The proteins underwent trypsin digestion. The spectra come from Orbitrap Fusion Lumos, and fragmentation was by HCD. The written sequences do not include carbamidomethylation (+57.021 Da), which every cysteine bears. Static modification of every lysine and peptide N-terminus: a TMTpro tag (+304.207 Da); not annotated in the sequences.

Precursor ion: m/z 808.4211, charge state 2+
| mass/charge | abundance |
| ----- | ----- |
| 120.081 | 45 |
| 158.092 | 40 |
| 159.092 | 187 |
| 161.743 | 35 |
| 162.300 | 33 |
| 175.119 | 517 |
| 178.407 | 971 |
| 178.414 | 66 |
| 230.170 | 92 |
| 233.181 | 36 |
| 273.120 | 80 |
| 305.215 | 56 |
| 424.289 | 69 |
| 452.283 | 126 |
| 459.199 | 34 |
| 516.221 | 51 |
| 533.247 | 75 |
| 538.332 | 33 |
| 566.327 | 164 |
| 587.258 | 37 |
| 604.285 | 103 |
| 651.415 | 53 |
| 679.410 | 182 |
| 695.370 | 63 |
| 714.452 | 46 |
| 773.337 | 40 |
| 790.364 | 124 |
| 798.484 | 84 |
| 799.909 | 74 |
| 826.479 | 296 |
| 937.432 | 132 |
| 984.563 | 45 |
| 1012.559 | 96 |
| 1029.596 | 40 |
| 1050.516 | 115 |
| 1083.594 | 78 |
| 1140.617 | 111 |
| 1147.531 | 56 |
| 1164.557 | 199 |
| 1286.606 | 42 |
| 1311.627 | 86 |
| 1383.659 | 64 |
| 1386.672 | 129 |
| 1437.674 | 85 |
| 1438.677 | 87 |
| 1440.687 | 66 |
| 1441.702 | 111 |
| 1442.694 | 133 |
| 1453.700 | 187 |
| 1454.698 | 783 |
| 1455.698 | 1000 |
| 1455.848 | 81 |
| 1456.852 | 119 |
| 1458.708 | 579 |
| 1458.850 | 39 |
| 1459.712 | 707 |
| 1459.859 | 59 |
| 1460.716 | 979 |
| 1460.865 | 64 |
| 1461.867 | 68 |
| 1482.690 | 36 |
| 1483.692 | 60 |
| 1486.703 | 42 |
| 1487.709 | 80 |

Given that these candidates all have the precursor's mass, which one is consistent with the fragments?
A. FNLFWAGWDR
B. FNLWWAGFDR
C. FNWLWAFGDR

Answer: A
Matched fragment ions of the b and y series: 14 for A, 8 for B and 6 for C.

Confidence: 0.99
Ions assigned: 120.081 [F immonium]; 158.092 [y1-NH3]; 159.092 [W immonium]; 175.119 [y1]; 273.120 [y2-NH3]; 305.215 [whole tag]; 424.289 [a1]; 452.283 [b1]; 459.199 [y3-NH3]; 516.221 [y4-NH3]; 533.247 [y4]; 538.332 [a2]; 566.327 [b2]; 587.258 [y5-NH3]; 604.285 [y5]; 651.415 [a3]; 679.410 [b3]; 773.337 [y6-NH3]; 790.364 [y6]; 798.484 [a4]; 799.909 [prec-NH3^2]; 826.479 [b4]; 937.432 [y7]; 984.563 [a5]; 1012.559 [b5]; 1050.516 [y8]; 1083.594 [b6]; 1140.617 [b7]; 1147.531 [y9-NH3]; 1164.557 [y9]